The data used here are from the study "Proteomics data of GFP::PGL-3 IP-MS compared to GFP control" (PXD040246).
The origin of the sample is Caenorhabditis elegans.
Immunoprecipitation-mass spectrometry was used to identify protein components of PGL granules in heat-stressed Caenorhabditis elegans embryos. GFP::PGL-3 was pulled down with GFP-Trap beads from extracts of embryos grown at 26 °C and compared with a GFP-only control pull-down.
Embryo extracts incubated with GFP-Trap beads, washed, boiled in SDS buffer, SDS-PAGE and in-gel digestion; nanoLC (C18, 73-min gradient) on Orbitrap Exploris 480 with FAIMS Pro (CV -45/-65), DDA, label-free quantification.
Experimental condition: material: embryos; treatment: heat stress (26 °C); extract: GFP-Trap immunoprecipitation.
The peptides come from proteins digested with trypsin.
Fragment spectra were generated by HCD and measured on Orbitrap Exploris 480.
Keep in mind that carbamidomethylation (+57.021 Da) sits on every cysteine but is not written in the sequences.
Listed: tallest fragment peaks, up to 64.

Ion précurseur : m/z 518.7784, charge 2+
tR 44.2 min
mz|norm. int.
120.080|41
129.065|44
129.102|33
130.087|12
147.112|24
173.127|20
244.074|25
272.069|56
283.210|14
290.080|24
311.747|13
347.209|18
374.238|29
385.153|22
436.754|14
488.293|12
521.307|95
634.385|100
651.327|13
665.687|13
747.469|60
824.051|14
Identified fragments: 634.385: y6 | 521.307: y5 | 747.469: y7 | 272.069: b2-H2O | 120.080: immonium F | 129.102: y1-H2O | 374.238: y4 | 147.112: y1 | 290.080: b2 | 385.153: b3-H2O | 130.087: y1-NH3
Potential peptides: {"ECIIFGGLK": "99%"}
Modifications: only the fixed ones
Elemental formula: C47H77N11O13S
Calculated mass: 1035.5423 Da
Bonds covered: 5 of 8
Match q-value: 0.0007
Taxon: Caenorhabditis elegans
Precursor neutral mass: 1035.542 Da
Stretches of unproven order: E1-C2, G6-L8